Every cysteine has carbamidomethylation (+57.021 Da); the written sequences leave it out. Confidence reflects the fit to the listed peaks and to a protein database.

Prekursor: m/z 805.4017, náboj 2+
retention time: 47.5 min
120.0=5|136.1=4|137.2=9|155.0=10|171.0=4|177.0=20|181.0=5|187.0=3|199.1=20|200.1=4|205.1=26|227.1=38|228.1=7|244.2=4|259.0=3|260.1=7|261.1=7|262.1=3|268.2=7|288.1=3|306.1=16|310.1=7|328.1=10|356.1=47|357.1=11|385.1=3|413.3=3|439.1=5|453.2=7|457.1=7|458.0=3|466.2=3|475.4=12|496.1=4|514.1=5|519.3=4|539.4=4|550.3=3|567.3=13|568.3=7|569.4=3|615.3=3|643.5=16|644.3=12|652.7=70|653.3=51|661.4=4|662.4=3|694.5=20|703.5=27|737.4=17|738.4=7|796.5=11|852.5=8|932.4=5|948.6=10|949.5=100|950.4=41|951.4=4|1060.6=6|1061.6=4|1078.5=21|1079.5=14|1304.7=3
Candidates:
#1 GFTPEEPDGLNNALK[+8.0142]: 99%
Modifications: a heavy SILAC label on K15; Precursor mass error: +0.8 ppm; Share of listed intensity explained: 60%; Bonds covered: 10 of 14; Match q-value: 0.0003; From protein: Malate dehydrogenase, mitochondrial (MDH1, P17505); Residues: 72-86; Protein's organism: Saccharomyces cerevisiae; Stretches of unproven order: G1-F2, P4-E5, G9-L10, N12-A13
Peak labels:
120.0,immonium F
137.2,y(1)-H2O
155.0,y(1)
177.0,a(2)
187.0,b(2)-H2O
205.1,b(2)
268.2,y(2)
288.1,b(3)-H2O
306.1,b(3)
385.1,b(4)-H2O
453.2,y(4)
475.4,y(9)(2+)
514.1,b(5)-H2O
550.3,y(5)-NH3
567.3,y(5)
652.7,y(12)(2+)
661.4,b(6)
694.5,y(13)-H2O(2+)
703.5,y(13)(2+)
737.4,y(7)
738.4,y(7)+i
796.5,precursor-H2O(2+)
852.5,y(8)
932.4,y(9)-NH3
949.5,y(9)
950.4,y(9)+i
1060.6,y(10)-H2O
1078.5,y(10)
1079.5,y(10)+i
1304.7,y(12)

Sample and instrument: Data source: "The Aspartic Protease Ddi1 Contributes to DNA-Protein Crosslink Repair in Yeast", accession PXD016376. The sample was sourced from Saccharomyces cerevisiae. Conditions of this sample: material: chromatin fraction. Proteins were cut into peptides with trypsin. Acquisition details: instrument Orbitrap Fusion, fragmentation HCD. Expect fragment mass errors of up to 0.5 m/z.